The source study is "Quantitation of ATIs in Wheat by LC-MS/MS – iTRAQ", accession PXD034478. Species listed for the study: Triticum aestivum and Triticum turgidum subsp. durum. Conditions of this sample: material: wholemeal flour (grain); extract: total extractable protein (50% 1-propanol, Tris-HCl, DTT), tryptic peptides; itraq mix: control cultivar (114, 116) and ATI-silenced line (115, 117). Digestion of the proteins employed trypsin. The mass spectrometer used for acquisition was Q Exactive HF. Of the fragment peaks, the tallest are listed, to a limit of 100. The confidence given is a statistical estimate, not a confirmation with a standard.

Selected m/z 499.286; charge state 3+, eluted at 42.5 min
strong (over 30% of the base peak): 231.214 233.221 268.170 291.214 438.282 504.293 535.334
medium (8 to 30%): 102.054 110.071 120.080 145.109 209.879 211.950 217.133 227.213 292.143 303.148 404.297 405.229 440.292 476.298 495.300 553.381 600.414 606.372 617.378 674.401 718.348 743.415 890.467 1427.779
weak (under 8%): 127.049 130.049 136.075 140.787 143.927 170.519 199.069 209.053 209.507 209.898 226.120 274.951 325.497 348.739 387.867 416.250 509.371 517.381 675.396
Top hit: [+144.1021]-M[+15.9949]LVIGSEAPFK[+144.1021] [0.99]
Mods: an iTRAQ 4-plex tag on the N-terminus, oxidation on M1 and an iTRAQ 4-plex tag on K11 | Monoisotopic mass: 1494.8360 Da | Share of listed intensity explained: 56% | Bonds covered: 9 of 10 | Residues the ladder does not order: S6-E7
Explained peaks: 291.214 -> y1 +K[+144.1021] | 438.282 -> y2 +F | 535.334 -> y3 +P | 268.170 -> y3^2+ | 606.372 -> y4 +A | 292.143 -> b1 +[+144.1021]-M[+15.9949] | 405.229 -> b2 +L | 504.293 -> b3 +V | 617.378 -> b4 +I | 674.401 -> b5 +G | 890.467 -> b7 +SE | 553.381 -> b4-64 | 743.415 -> b6-18 | 476.298 -> a3 | 102.054 -> immonium E | 120.080 -> immonium F | 145.109 -> whole tag